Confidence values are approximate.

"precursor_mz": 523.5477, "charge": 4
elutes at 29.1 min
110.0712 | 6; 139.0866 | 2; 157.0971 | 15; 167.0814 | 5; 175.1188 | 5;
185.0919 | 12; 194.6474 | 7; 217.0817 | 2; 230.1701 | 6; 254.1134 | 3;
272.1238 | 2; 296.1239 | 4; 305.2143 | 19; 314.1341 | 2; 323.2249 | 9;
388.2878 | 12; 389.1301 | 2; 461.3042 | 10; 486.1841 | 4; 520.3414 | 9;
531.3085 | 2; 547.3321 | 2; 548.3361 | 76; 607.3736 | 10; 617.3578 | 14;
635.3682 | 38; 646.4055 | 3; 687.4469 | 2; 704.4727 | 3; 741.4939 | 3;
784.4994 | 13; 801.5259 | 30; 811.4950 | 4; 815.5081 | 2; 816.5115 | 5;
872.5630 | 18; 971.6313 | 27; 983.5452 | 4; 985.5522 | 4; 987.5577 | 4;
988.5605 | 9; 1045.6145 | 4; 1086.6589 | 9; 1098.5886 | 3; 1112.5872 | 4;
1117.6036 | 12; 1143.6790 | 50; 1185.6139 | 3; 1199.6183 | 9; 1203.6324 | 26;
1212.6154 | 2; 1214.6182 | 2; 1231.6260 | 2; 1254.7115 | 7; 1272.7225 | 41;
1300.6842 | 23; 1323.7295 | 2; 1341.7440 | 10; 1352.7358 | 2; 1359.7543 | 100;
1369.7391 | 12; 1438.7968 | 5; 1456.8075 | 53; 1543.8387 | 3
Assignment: DK[TMTpro]SPSEGDVAPPK[TMTpro]R
Chance of being right: 99%
Modifications: a TMTpro tag on K2 and a TMTpro tag on K13; Formula: C78[13C]14H153N21[15N]4O29; Monoisotopic mass: 2090.1617 Da; Cleavages seen: 11 of 13; Neutral mass: 2090.162 Da; Order taken from the database: D1-K2, P12-K13
Explained peaks: y_1 = 175.1188, y_3 = 704.4727, y_4 = 801.5259, y_5 = 872.5630, y_6 = 971.6313, y_7 = 1086.6589, y_8 = 1143.6790, y_9 = 1272.7225, y_10 = 1359.7543, y_11 = 1456.8075, y_12 = 1543.8387, b_2 = 548.3361, b_3 = 635.3682, y_3-NH3 = 687.4469, y_4-NH3 = 784.4994, y_9-H2O = 1254.7115, y_10-H2O = 1341.7440, y_11-H2O = 1438.7968, b_2-NH3 = 531.3085, b_3-H2O = 617.3578, a_2 = 520.3414, a_3 = 607.3736, int SP-CO = 157.0971, int SP-H2O = 167.0814, int SP = 185.0919, int SE = 217.0817, int SPS-H2O = 254.1134, int SPS = 272.1238, int PSE-H2O = 296.1239, int PSE = 314.1341, int SEGD = 389.1301, int PSEGD = 486.1841, whole tag = 305.2143

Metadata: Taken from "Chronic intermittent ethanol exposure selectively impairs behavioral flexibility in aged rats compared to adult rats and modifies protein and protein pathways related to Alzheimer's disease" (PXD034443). The sample was sourced from Rattus norvegicus. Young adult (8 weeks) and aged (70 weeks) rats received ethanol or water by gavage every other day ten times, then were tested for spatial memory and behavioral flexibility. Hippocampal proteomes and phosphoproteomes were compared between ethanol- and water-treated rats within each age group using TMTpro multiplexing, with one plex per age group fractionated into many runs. The sample: material: hippocampus; time: young adult (8 weeks old at start); tmt mix: ethanol gavage and water gavage rats; fraction: 17. The digesting enzyme was trypsin. The measurements were made on Q Exactive HF.